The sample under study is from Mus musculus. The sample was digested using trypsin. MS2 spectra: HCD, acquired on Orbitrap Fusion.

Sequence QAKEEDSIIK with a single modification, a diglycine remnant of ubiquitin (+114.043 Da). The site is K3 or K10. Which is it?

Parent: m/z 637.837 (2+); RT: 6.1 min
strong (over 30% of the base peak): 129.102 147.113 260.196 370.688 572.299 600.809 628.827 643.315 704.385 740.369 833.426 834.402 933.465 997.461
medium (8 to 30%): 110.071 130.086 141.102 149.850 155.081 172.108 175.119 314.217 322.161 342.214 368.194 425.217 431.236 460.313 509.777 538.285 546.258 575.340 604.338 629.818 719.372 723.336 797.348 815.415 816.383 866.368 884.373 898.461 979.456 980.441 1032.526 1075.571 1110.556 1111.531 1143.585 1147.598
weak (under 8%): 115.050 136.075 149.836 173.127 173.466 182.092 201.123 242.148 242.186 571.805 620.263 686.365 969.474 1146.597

QAK(+114.04)EEDSIIK, modified at K3. Take y1 at 147.113, y2 at 260.196 and y7 at 833.426: this evidence fits K3 and not K10.

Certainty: 0.90
Fragment matches:
129.102 → y1-H2O
130.086 → y1-NH3
147.113 → y1
172.108 → a2
182.092 → b2-H2O
242.186 → y2-H2O
260.196 → y2
425.217 → b3-NH3
460.313 → y4
538.285 → y8++
575.340 → y5
628.827 → precursor-H2O++
686.365 → y6-H2O
704.385 → y6
797.348 → b6-H2O
815.415 → y7-H2O
833.426 → y7
884.373 → b7-H2O
997.461 → b8-H2O
1075.571 → y8
1111.531 → b9-NH3
1146.597 → y9
1147.598 → y9 isotope